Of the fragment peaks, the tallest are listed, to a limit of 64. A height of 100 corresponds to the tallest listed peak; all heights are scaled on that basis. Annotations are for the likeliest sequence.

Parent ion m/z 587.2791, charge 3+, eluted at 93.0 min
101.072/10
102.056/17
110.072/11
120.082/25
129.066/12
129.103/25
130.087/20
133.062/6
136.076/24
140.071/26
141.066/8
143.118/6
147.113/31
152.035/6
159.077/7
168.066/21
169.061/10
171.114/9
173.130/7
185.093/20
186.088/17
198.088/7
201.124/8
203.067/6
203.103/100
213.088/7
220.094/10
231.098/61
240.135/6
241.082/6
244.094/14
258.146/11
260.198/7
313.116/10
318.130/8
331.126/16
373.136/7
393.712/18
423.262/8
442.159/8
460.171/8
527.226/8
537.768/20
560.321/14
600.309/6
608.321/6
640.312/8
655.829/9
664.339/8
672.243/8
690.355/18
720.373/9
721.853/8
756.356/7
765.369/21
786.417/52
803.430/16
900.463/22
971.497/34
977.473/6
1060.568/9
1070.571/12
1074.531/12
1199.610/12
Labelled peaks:
  147.11 y_1
  260.20 y_2
  423.26 y_3
  560.32 y_4
  786.42 y_6
  393.71 y_6++
  900.46 y_7
  971.50 y_8
  1070.57 y_9
  1199.61 y_10
  600.31 y_10++
  664.34 y_11++
  721.85 y_12++
  765.37 y_13++
  231.10 b_2
  318.13 b_3
  129.10 y_1-H2O
  130.09 y_1-NH3
  655.83 y_11-NH3++
  756.36 y_13-H2O++
  213.09 b_2-H2O
  672.24 b_6-H2O
  203.10 a_2
  143.12 internal-VA-CO
  171.11 internal-VA
  186.09 internal-AN
  203.07 internal-SN[Deamidated]
  244.09 internal-N[Deamidated]Q
  313.12 internal-SN[Deamidated]Q-H2O
  331.13 internal-SN[Deamidated]Q
  373.14 internal-N[Deamidated]QE
  460.17 internal-ESN[Deamidated]Q
  527.23 internal-PEHY
  640.31 internal-PEHYI
  101.07 imm. Q
  102.06 imm. E
  110.07 imm. H
  136.08 imm. Y
Best match: TESN[Deamidated]QEVANPEHYIK
Est. probability: 95%
Modified residues: deamidation on N4
Molecular formula: C75H114N20O29
Backbone bonds with an ion: 12 of 14
Observed mass: 1758.815 Da
Residues whose order the peaks leave open: T1-E2, P10-E11

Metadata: The sample analysed here came from Homo sapiens. Sample conditions: material: colorectal tissue, microdissected cells (FFPE); clinical group: adenoma. Cleaved with trypsin. The experiment used HCD for fragmentation.